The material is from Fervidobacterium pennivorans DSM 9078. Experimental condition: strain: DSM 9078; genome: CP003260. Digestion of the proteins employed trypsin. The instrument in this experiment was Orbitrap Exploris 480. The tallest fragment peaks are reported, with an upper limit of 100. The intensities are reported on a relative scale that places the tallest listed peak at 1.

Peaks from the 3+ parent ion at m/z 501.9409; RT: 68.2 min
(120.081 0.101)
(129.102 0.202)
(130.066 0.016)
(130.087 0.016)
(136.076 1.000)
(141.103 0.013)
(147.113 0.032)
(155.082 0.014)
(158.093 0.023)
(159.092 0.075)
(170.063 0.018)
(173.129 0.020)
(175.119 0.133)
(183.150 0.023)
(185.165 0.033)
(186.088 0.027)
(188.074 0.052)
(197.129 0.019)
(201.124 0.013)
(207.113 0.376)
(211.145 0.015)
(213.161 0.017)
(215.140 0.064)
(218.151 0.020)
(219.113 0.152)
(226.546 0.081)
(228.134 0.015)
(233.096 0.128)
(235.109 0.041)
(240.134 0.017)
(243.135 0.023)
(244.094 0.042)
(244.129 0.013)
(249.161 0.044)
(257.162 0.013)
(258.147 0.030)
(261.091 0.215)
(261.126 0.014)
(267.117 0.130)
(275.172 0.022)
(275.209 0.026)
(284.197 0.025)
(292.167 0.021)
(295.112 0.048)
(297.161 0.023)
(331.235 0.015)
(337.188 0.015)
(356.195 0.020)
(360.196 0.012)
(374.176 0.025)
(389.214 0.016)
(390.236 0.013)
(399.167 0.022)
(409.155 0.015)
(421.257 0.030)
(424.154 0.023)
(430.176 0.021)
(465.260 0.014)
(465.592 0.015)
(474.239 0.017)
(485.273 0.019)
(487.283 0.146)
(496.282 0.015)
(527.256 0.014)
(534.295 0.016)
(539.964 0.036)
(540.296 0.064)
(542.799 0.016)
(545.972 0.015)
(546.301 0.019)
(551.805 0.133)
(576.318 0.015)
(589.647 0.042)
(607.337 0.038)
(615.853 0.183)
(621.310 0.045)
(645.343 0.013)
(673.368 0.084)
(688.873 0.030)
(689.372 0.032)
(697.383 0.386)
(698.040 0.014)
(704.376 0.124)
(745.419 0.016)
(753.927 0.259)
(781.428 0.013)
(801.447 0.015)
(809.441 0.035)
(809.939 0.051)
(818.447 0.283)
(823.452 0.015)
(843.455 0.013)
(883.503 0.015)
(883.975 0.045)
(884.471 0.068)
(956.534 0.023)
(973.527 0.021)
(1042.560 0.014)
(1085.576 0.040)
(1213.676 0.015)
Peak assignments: 147.113 (y1 +K) | 275.209 (y2 +K) | 390.236 (y3 +D) | 576.318 (y4 +W) | 673.368 (y5 +P) | 337.188 (y5 2+) | 883.503 (y7 +PI) | 213.161 (b2 +VI) | 360.196 (b3 +M[Oxidation]) | 474.239 (b4 +N) | 621.310 (b5 +F) | 129.102 (y1-H2O) | 130.087 (y1-NH3) | 185.165 (a2) | 120.081 (immonium F) | 159.092 (immonium W)
Putative peptide: VIM[Oxidation]NFPIPWDKK - fairly high, 90%
Calculated mass: 1502.7956 Da
Mass error: +3.5 ppm
Matched intensity: 12%
Bonds covered: 9 of 11
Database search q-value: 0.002
Taxon: Fervidobacterium pennivorans
Measured neutral mass: 1502.801 Da